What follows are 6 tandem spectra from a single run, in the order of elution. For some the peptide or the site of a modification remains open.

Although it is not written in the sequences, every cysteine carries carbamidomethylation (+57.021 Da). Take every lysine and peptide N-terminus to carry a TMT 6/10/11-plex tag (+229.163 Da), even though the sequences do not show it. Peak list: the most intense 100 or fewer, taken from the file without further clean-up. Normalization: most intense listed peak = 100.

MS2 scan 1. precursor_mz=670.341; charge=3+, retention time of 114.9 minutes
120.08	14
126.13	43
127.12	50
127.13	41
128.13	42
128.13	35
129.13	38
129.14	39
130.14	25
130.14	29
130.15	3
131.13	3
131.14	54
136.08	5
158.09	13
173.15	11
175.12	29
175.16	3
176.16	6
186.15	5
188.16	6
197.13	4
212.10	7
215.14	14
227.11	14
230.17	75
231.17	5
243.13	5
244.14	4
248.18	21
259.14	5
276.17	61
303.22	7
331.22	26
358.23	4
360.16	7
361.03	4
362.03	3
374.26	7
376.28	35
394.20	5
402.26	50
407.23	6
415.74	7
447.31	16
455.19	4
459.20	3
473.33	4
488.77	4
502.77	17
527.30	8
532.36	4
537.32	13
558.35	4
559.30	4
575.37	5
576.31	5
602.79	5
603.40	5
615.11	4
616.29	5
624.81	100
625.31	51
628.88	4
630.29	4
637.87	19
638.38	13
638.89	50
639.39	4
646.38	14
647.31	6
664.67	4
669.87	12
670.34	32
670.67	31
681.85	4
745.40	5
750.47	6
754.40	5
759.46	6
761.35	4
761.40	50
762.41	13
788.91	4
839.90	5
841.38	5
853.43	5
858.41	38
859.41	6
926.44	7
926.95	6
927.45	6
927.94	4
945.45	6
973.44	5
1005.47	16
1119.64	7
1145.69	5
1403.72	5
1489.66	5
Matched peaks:
175.12  y1
276.17  y2
647.31  y5
761.35  y6
858.41  y7
1005.47  y8
624.81  y10(2+)
839.90  y14(2+)
331.22  b1
402.26  b2
646.38  b4
761.40  b5
502.77  b7(2+)
576.31  b8(2+)
681.85  b10(2+)
158.09  y1-NH3
259.14  y2-NH3
630.29  y5-NH3
841.38  y7-NH3
616.29  y10-NH3(2+)
303.22  a1
374.26  a2
670.34  parent(3+)
212.10  PN internal
244.14  SR internal
360.16  PFD internal
120.08  imm(F)
230.17  cleaved tag
126.13  tag reporter
127.12  tag reporter
127.13  tag reporter
128.13  tag reporter
128.13  tag reporter
129.13  tag reporter
129.14  tag reporter
130.14  tag reporter
130.14  tag reporter
130.15  tag reporter
131.13  tag reporter
131.14  tag reporter
231.17  cleaved tag M+1
625.31  y10(2+) M+1
670.67  parent(3+) M+1
762.41  b5 M+1
859.41  y7 M+1
Best candidate: TAPFDSRFPNQNQ(deam)TR (prob. 85%) / TAPFDSRFPNQN(deam)QTR (prob. 10%)
These differ only in where the modification sits.
Formula: C84[13C]4H134N25[15N]O28
Monoisotopic mass: 2007.9965 Da
Intensity explained: 72%

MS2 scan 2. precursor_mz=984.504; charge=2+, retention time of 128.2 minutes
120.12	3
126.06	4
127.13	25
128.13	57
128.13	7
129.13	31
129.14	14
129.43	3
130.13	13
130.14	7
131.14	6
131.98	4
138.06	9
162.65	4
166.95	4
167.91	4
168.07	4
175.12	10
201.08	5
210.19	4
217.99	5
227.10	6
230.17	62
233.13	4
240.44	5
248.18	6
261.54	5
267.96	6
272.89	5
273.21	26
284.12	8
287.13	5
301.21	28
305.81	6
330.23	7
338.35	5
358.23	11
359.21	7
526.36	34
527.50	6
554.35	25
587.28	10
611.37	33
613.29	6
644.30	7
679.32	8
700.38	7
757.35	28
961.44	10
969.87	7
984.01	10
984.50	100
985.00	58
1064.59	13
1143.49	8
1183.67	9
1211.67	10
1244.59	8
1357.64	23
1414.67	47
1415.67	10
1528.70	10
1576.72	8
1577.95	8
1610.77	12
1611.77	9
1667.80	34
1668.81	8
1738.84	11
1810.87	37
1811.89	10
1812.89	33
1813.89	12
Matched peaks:
175.12  y1
587.28  y5
644.30  y6
757.35  y7
961.44  y9
1244.59  y12
1357.64  y13
679.32  y13(2+)
1414.67  y14
1610.77  y16
1667.80  y17
301.21  b1
358.23  b2
554.35  b4
611.37  b5
1064.59  b10
1211.67  b11
273.21  a1
330.23  a2
526.36  a4
1183.67  a11
984.50  parent(2+)
227.10  P(ox)P(ox) internal
284.12  GP(ox)P(ox) internal
230.17  cleaved tag
127.13  tag reporter
128.13  tag reporter
128.13  tag reporter
129.13  tag reporter
129.14  tag reporter
130.13  tag reporter
130.14  tag reporter
131.14  tag reporter
985.00  parent(2+) M+1
1415.67  y14 M+1
1611.77  y16 M+1
1668.81  y17 M+1
Best candidate: AGPVGP(ox)P(ox)GLGFP(ox)GP(ox)P(ox)GER (prob. 75%)

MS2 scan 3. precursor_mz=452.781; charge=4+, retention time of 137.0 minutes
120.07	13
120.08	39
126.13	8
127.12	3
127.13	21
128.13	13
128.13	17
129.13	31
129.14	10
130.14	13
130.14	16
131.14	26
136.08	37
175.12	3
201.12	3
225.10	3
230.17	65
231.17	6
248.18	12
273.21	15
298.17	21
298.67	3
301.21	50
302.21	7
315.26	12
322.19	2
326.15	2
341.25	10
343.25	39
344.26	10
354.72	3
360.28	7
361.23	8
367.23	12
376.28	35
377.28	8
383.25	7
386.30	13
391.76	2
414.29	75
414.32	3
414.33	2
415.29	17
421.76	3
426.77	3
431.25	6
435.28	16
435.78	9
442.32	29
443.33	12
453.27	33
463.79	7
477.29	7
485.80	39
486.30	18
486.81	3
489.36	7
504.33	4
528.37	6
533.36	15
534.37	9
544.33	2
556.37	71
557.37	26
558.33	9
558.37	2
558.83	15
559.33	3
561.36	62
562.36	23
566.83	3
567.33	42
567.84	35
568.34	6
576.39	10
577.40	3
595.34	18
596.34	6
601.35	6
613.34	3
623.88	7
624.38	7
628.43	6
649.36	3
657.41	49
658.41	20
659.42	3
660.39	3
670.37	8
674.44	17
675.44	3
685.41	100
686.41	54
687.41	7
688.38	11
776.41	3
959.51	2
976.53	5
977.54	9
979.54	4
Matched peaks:
376.28  y1
391.76  y4(2+)
435.28  y5(2+)
485.80  y6(2+)
567.33  y7(2+)
623.88  y8(2+)
301.21  b1
414.29  b2
561.36  b3
674.44  b4
628.43  y3-NH3
383.25  y4-NH3(2+)
426.77  y5-NH3(2+)
477.29  y6-NH3(2+)
558.33  y7-H2O(2+)
558.83  y7-NH3(2+)
273.21  a1
386.30  a2
533.36  a3
225.10  SH internal
326.15  TSH internal
120.08  imm(F)
136.08  imm(Y)
230.17  cleaved tag
126.13  tag reporter
127.12  tag reporter
127.13  tag reporter
128.13  tag reporter
128.13  tag reporter
129.13  tag reporter
129.14  tag reporter
130.14  tag reporter
130.14  tag reporter
131.14  tag reporter
231.17  cleaved tag M+1
302.21  b1 M+1
377.28  y1 M+1
415.29  b2 M+1
435.78  y5(2+) M+1
486.30  y6(2+) M+1
486.81  y6(2+) M+2
534.37  a3 M+1
559.33  y7-NH3(2+) M+1
562.36  b3 M+1
567.84  y7(2+) M+1
568.34  y7(2+) M+2
624.38  y8(2+) M+1
675.44  b4 M+1
Best candidate: ALFLYTSHLRK isolated at M+1 (prob. 99%)
Formula: C80[13C]8H141N19[15N]2O19
Monoisotopic mass: 1806.0922 Da
Intensity explained: 56%

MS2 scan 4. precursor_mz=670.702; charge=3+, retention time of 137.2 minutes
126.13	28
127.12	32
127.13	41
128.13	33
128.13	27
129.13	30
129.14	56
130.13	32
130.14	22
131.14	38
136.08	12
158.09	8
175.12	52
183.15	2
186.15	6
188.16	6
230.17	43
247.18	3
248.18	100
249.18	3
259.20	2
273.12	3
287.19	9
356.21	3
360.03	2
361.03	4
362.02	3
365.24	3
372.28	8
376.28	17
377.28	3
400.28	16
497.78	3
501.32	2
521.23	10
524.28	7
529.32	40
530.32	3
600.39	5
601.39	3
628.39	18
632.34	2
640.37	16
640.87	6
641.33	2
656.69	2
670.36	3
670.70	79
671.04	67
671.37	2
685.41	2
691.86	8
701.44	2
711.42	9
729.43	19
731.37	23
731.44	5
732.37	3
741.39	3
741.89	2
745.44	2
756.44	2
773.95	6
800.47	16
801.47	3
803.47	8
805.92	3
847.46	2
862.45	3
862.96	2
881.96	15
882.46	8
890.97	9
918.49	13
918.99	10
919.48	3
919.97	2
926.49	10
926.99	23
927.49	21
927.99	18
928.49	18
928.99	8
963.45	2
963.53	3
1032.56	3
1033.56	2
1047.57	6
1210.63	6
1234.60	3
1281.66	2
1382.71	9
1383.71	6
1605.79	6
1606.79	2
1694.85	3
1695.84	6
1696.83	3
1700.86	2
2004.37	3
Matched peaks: nothing assigned
Best candidate: unknown

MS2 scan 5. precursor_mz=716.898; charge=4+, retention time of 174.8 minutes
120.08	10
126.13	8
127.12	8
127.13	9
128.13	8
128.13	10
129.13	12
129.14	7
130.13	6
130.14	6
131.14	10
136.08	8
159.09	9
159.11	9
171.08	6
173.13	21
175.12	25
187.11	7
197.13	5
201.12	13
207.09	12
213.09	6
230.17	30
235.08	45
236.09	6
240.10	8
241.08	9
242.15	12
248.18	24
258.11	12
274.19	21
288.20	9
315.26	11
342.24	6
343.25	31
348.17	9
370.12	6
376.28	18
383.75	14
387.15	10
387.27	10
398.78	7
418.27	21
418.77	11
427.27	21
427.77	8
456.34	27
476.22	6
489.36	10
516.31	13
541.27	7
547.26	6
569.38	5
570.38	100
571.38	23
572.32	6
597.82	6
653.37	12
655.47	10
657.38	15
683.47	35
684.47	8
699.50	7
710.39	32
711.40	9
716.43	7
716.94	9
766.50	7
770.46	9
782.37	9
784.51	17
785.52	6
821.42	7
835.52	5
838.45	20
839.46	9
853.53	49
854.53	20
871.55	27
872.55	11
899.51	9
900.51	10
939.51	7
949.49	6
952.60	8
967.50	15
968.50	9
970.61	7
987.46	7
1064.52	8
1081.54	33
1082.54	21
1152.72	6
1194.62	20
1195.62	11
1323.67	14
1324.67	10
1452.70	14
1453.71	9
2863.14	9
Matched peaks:
175.12  y1
288.20  y2
387.27  y3
516.31  y4
653.37  y5
710.39  y6
838.45  y7
967.50  y8
1081.54  y9
541.27  y9(2+)
1194.62  y10
597.82  y10(2+)
1323.67  y11
1452.70  y12
343.25  b1
456.34  b2
570.38  b3
683.47  b4
784.51  b5
871.55  b6
970.61  b7
821.42  y7-NH3
949.49  y8-H2O
1064.52  y9-NH3
782.37  y13-NH3(2+)
766.50  b5-H2O
853.53  b6-H2O
952.60  b7-H2O
1152.72  b9-H2O
315.26  a1
655.47  a4
159.11  SV-CO internal
173.13  LS-CO internal
187.11  SV internal
201.12  LS internal
240.10  QE-H2O internal
242.15  LQ internal
258.11  QE internal
387.15  QEE internal
230.17  cleaved tag
126.13  tag reporter
127.12  tag reporter
127.13  tag reporter
128.13  tag reporter
128.13  tag reporter
129.13  tag reporter
129.14  tag reporter
130.13  tag reporter
130.14  tag reporter
131.14  tag reporter
571.38  b3 M+1
684.47  b4 M+1
711.40  y6 M+1
785.52  b5 M+1
839.46  y7 M+1
854.53  b6-H2O M+1
872.55  b6 M+1
968.50  y8 M+1
1082.54  y9 M+1
1195.62  y10 M+1
1324.67  y11 M+1
1453.71  y12 M+1
Best candidate: IINLTSVLSLQEEINEQGHEVLR isolated at M+1 (prob. 99%)
Formula: C122[13C]4H212N33[15N]O41
Monoisotopic mass: 2862.5654 Da
Intensity explained: 70%

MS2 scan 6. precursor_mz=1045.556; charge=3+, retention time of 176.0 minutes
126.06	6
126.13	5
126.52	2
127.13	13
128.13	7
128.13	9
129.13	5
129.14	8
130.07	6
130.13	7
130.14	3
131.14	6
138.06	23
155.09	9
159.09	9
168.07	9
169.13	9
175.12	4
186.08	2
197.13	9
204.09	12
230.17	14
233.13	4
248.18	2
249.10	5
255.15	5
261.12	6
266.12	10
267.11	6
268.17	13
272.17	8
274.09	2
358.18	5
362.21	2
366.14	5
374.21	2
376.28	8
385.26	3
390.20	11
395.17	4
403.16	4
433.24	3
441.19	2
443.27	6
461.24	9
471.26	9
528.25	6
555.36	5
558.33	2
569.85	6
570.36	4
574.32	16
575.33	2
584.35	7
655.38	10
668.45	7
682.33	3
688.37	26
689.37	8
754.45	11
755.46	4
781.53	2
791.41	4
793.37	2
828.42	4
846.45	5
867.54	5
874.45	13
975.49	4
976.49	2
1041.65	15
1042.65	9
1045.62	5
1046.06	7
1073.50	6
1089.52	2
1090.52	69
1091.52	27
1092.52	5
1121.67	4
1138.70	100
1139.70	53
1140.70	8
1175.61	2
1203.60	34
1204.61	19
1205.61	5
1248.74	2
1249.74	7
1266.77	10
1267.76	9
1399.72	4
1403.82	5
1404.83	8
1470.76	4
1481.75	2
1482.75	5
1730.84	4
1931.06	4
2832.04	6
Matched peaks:
175.12  y1
272.17  y2
385.26  y3
555.36  y5
668.45  y6
781.53  y7
1041.65  y9
1138.70  y10
569.85  y10(2+)
1266.77  y11
1403.82  y12
1931.06  y17
390.20  b1
461.24  b2
574.32  b3
688.37  b4
874.45  b5
975.49  b6
1090.52  b7
1203.60  b8
1399.72  b10
1470.76  b11
1730.84  b13
255.15  y2-NH3
1121.67  y10-NH3
1249.74  y11-NH3
1073.50  b7-NH3
362.21  a1
433.24  a2
846.45  a5
1175.61  a8
169.13  PV-CO internal
197.13  PV internal
233.13  PY-CO internal
249.10  EH-H2O internal
261.12  PY internal
266.12  HQ internal
267.11  EH internal
268.17  PVA internal
358.18  PPY internal
374.21  PYI internal
395.17  EHQ internal
403.16  WTD internal
471.26  PPYI internal
528.25  PVAME internal
558.33  PYIIA internal
584.35  PPYII internal
655.38  PPYIIA internal
159.09  imm(W)
230.17  cleaved tag
126.13  tag reporter
127.13  tag reporter
128.13  tag reporter
128.13  tag reporter
129.13  tag reporter
129.14  tag reporter
130.13  tag reporter
130.14  tag reporter
131.14  tag reporter
570.36  y10(2+) M+1
575.33  b3 M+1
689.37  b4 M+1
976.49  b6 M+1
1042.65  y9 M+1
1091.52  b7 M+1
1092.52  b7 M+2
1139.70  y10 M+1
1140.70  y10 M+2
1204.61  b8 M+1
1205.61  b8 M+2
1404.83  y12 M+1
Best candidate: CALNWTDIPVAMEHQPPYIIAVLPR isolated at M+1 (prob. 99%)
Formula: C141[13C]4H226N35[15N]O37S2
Monoisotopic mass: 3132.6456 Da
Intensity explained: 82%

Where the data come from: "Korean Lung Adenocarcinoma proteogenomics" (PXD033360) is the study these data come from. Sample: Homo sapiens. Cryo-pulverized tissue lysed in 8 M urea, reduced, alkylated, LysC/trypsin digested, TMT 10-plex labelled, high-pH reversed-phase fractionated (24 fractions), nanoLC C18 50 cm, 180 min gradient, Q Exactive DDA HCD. Sample details: material: lung tissue; clinical group: never-smoker lung adenocarcinoma without EGFR or ALK alteration; extract: tryptic peptides, high-pH reversed-phase fraction, global proteome; fraction: 14. The sample was digested using trypsin. Spectra were recorded on Q Exactive using HCD fragmentation.